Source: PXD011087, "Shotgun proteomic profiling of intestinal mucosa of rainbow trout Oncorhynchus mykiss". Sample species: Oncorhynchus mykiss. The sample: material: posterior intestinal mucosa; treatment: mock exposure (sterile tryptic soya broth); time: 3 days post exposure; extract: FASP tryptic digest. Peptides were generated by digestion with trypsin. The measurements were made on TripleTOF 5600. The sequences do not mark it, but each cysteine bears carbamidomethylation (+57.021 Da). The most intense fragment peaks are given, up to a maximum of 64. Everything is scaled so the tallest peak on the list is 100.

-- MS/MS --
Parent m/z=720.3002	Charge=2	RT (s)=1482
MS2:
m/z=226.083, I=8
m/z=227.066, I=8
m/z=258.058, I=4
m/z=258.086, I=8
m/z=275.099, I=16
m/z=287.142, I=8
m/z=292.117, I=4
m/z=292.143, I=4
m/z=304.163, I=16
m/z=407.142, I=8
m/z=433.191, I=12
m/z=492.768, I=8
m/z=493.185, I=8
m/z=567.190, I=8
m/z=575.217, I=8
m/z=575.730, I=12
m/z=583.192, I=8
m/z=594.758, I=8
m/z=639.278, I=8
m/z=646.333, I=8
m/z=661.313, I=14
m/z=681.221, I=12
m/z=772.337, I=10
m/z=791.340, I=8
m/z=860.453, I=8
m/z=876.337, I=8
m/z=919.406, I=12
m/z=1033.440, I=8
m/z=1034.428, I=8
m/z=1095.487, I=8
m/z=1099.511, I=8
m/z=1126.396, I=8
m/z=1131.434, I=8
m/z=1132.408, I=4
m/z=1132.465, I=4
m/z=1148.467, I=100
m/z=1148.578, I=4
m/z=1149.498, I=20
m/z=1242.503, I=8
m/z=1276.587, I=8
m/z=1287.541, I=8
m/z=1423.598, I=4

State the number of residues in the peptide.
Number of residues: 11.

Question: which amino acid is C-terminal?
Arginine (R).

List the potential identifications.
YQDNEEEVEER
Confidence: 99%
Not ruled out: none

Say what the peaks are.
275.099,b2-NH3
304.163,y2
661.313,y5
919.406,y7
1033.440,y8
1131.434,y9-NH3
1148.467,y9

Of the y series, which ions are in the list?
y2, y5, y7, y8 and y9.

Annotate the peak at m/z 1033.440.
mz=1033.440; ion=y8; description=the last 8 residues (NEEEVEER), charge 1+

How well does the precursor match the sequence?
Error +0.7 ppm vs. calculated m/z 720.2997.

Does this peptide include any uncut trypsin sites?
None present.